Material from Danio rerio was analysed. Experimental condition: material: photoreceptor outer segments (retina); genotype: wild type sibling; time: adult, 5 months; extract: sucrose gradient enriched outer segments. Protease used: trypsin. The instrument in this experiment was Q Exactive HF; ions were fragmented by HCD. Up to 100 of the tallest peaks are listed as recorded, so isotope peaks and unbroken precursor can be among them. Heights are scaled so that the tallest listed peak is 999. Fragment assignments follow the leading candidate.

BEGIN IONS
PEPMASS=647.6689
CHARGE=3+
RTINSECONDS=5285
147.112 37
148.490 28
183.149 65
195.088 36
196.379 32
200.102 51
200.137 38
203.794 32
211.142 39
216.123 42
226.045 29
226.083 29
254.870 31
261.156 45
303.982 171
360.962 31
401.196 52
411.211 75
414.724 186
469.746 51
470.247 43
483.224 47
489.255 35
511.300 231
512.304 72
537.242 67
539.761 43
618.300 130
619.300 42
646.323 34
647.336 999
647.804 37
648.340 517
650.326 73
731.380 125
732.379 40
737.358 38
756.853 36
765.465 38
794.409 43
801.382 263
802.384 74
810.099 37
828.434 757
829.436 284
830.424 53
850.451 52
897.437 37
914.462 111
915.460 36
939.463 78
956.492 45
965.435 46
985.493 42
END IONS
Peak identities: 489.255: y3 | 618.300: y4 | 731.380: y5 | 828.434: y6 | 414.724: y6++ | 956.492: y7 | 211.142: b2 | 801.382: b7 | 914.462: b8 | 985.493: b9 | 939.463: y7-NH3 | 469.746: y7-H2O++ | 897.437: b8-NH3 | 183.149: a2 | 200.102: internal AQ | 470.247: y7-H2O++ iso1 | 619.300: y4 iso1 | 732.379: y5 iso1 | 802.384: b7 iso1 | 829.436: y6 iso1 | 915.460: b8 iso1
Match: IPM[Oxidation]NTLDLAQPIEQWR (confident)
Theoretical neutral mass: 1939.9826 Da | Mass error: +1.2 ppm